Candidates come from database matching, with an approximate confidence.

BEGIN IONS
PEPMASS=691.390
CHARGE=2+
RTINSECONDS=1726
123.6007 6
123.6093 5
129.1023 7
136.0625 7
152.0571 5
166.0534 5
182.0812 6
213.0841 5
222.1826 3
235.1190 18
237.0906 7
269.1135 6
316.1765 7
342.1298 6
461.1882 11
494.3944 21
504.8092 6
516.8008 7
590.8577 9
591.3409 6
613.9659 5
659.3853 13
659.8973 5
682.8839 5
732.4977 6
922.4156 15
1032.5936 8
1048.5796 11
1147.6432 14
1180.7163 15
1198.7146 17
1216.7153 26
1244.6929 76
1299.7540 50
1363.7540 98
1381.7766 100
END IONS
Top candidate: HPVVDRSIKIAM[Oxidation]
Confidence in the match: 0.99
Modifications: oxidation on M12
Calculated mass: 1380.7548 Da
Cleavages seen: 6 of 11
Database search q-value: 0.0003
From protein: CCR4-NOT transcription complex subunit 1 (CNOT1, A5YKK6)
Protein positions: 1406-1417
Order not shown by the fragments: V4-K9
Labelled peaks: 166.0534 [y1], 237.0906 [y2], 1048.5796 [y9], 1147.6432 [y10], 1244.6929 [y11], 235.1190 [b2], 1032.5936 [b9], 516.8008 [b9(2+)], 1216.7153 [b11], 316.1765 [b3-18], 1198.7146 [b11-18], 659.3853 [precursor-64(2+)]

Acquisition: Species: Homo sapiens. Sample conditions: strain: C1R.B*35:01; material: B-lymphoblastoid cells; genotype: transfected with HLA-B*35:01; treatment: uninfected; extract: HLA class I peptides immunopurified with W6/32 antibody; fraction: pool 8. The peptides were analyzed without enzymatic digestion. Acquired on Q Exactive.